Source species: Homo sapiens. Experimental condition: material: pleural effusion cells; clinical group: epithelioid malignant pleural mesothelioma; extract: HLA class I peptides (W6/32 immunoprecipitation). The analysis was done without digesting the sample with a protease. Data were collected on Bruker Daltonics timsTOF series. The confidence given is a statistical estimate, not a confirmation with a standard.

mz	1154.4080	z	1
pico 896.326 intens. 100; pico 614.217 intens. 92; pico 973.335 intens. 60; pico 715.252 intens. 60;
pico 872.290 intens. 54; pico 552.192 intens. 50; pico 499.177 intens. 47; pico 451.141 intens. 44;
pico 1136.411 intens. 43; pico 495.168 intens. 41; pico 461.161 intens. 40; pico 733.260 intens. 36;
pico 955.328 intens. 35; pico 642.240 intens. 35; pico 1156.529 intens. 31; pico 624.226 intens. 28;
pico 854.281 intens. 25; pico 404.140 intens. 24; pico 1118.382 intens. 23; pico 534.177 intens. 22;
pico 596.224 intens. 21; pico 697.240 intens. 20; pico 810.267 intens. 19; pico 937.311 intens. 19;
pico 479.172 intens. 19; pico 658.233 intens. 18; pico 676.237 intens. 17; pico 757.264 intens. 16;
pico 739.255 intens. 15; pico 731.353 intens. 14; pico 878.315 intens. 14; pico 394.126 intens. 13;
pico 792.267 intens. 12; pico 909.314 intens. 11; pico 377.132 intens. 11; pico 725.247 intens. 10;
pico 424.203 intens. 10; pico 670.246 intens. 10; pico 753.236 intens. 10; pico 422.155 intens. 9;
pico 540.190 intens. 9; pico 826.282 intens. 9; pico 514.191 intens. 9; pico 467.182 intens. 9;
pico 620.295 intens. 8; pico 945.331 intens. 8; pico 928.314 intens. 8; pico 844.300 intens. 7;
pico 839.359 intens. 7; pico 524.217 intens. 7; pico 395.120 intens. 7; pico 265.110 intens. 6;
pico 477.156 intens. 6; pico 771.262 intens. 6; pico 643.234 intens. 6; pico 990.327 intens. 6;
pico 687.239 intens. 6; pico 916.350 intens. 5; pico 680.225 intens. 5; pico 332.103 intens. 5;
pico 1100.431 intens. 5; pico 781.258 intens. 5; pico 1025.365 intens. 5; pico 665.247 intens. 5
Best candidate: EEYGYDDTY
Confidence: 0.99
Modified residues: none
Calculated mass: 1153.4088 Da
Precursor error: -7.0 ppm
Share of listed intensity explained: 60%
Fragment matches: 332.10 (internal-DDT), 394.13 (internal-YDD), 422.16 (b3), 451.14 (internal-GYDD), 461.16 (b4-H2O), 479.17 (b4), 495.17 (y4-H2O), 499.18 (internal-YGYD), 624.23 (b5-H2O), 642.24 (b5), 643.23 (b5 isotope), 658.23 (y5-H2O), 676.24 (y5), 715.25 (y6-H2O), 733.26 (y6), 739.26 (b6-H2O), 757.26 (b6), 844.30 (a7), 854.28 (b7-H2O), 872.29 (b7), 878.32 (y7-H2O), 896.33 (y7), 945.33 (a8), 955.33 (b8-H2O), 973.34 (b8), 1025.37 (y8), 1136.41 (prec-H2O)